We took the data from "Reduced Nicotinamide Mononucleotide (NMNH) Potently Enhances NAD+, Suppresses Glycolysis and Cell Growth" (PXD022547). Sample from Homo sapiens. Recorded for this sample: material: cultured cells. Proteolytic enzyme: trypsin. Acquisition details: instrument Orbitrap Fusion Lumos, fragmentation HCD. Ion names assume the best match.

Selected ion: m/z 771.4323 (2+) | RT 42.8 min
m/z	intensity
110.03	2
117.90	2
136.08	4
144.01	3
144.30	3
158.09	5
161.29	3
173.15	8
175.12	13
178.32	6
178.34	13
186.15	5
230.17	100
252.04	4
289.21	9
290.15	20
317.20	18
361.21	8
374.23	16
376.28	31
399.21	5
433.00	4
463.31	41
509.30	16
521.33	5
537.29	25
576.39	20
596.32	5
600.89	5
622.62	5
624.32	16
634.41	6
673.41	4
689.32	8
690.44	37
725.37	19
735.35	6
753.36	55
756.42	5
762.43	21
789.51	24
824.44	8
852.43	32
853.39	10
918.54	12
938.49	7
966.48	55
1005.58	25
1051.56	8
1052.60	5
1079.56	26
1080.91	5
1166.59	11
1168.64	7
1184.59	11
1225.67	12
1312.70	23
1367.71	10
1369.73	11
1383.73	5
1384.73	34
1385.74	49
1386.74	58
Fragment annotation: 136.08 = immonium Y, 230.17 = whole tag, 289.21 = a1, 317.20 = b1, 374.23 = b2, 376.28 = y1, 463.31 = y2, 509.30 = a3, 537.29 = b3, 576.39 = y3, 596.32 = a4, 624.32 = b4, 673.41 = y4-NH3, 690.44 = y4, 725.37 = a5, 735.35 = b5-H2O, 753.36 = b5, 762.43 = precursor-H2O^2, 789.51 = y5, 824.44 = a6, 852.43 = b6, 918.54 = y6, 966.48 = b7, 1005.58 = y7, 1051.56 = a8, 1079.56 = b8, 1166.59 = b9, 1168.64 = y8, 1225.67 = y9
Proposed peptide: [TMT6plex]-SGYSEVNLSK[TMT6plex] - 0.99
Molecular formula: C62[13C]8H114N14[15N]2O22
Calculated mass: 1540.8503 Da
Explained intensity: 64%
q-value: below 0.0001
Source protein: DNA polymerase alpha catalytic subunit (POLA1, P09884)
Residues: 1444-1453